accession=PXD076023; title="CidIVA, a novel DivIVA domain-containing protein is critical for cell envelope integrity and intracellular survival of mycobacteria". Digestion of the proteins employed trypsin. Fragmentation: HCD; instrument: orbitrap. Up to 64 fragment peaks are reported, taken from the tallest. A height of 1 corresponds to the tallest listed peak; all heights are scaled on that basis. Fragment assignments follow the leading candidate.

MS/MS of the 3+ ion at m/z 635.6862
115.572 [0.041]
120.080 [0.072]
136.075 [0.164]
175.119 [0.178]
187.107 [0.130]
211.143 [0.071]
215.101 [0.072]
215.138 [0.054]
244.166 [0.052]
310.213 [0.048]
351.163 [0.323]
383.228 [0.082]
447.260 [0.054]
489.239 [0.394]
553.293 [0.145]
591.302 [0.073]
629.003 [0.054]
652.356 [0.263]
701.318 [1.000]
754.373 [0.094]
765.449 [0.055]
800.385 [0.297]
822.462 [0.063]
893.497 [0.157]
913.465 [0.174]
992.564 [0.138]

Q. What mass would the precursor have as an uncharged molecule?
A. The calculation (m/z − 1.00728) × 3 returns 1904.037 Da.

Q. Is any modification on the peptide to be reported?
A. The answer is no.

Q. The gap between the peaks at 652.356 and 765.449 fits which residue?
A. The match is leucine or isoleucine (L/I): gap 113.093, residue mass 113.084.

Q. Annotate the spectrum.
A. y1 +R = 175.119; y4 +QGE = 489.239; y6 +PD = 701.318; y6^2 = 351.163; y7 +V = 800.385; y8 +I = 913.465; b2 +PL = 211.143; b3 +V = 310.213; b5 +DQ = 553.293; b6 +V = 652.356; b7 +I = 765.449; b8 +G = 822.462; b9 +A = 893.497; b10 +V = 992.564; internal VD-28 = 187.107; internal VD = 215.101

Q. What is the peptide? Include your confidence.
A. PLVDQVIGAVIVPDQGER (confident, 99%)

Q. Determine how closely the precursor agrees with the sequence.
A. The deviation from the calculated m/z of 635.6862 is 0.0 ppm.

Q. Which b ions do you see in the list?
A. b2, b3, b5, b6, b7, b8, b9 and b10.